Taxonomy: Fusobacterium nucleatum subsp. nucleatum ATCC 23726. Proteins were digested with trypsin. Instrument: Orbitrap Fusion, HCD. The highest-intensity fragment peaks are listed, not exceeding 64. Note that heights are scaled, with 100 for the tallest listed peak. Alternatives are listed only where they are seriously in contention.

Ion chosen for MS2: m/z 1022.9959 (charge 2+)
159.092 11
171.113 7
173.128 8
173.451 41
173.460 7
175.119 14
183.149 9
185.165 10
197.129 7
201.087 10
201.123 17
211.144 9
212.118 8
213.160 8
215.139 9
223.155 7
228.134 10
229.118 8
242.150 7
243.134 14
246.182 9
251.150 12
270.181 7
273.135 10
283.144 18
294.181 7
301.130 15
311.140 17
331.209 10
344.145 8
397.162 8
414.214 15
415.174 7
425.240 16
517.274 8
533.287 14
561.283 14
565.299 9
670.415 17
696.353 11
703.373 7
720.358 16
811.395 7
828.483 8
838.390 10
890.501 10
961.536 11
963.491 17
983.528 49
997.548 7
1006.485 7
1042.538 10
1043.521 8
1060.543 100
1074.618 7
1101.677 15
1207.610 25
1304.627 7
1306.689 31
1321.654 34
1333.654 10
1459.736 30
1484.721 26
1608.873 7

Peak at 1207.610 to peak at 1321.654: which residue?
The gap comes to 114.044. The residue that fits is asparagine (N), residue mass 114.043.

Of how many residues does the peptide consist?
Length: 17 residues.

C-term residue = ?
Residue: arginine (R).

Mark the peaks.
y1+ 175.119
y3+ 331.209
y5+ 517.274
y7+ 703.373
y9+ 963.491
y10+ 1060.543
y11+ 1207.610
y12+ 1321.654
y13+ 1484.721
y14++ 811.395
b2+ 311.140
b4+ 561.283
b6+ 838.390
y10-H2O+ 1042.538
y10-NH3+ 1043.521
y12-NH3+ 1304.627
a2+ 283.144
a4+ 533.287
int YLH 414.214
int HYN 415.174

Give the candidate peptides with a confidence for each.
FYLHYNFPPYSVGEVGR, 0.99

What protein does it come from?
Polyribonucleotide nucleotidyltransferase (pnp, Q8RIA1), residues 389 to 405.

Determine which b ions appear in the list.
b2, b4 and b6.

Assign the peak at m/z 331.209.
The ion y3+ accounts for m/z 331.209: the last 3 residues (VGR), charge 1+.

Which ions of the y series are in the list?
y1, y3, y5, y7, y9, y10, y11, y12, y13 and y14.